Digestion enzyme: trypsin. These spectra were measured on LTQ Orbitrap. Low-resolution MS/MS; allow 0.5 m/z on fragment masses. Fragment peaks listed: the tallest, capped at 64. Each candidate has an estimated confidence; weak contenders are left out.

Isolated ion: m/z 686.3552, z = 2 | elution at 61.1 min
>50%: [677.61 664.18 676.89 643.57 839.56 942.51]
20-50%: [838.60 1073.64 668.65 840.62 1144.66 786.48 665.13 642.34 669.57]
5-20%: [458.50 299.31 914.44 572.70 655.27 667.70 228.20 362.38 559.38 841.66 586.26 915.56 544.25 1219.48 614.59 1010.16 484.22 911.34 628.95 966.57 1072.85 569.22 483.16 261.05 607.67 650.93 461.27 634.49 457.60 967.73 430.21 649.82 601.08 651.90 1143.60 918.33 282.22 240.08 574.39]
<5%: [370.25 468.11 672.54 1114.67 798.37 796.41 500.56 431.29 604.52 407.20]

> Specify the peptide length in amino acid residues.
13 amino acid residues.

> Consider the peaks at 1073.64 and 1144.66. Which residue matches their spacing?
Between the peaks lies a gap of 71.02, matching alanine (A), for which the residue mass is 71.04.

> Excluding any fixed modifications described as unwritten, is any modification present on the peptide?
Yes. Modification list: a heavy SILAC label on K13.

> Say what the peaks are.
prec-18^2+ 677.61 | y9 942.51 | y10 1073.64 | y11 1144.66 | y7 786.48 | y4 458.50 | b3 299.31 | b9 914.44 | b2 228.20 | y5 559.38 | b6 586.26 | b9 13C 915.56 | b4 430.21 | b3-17 282.22 | y6 672.54 | b11-18 1114.67 | b8-17 796.41

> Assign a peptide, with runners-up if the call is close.
NLAMGVNLTSMSK[+6.0201] (prob. 0.99)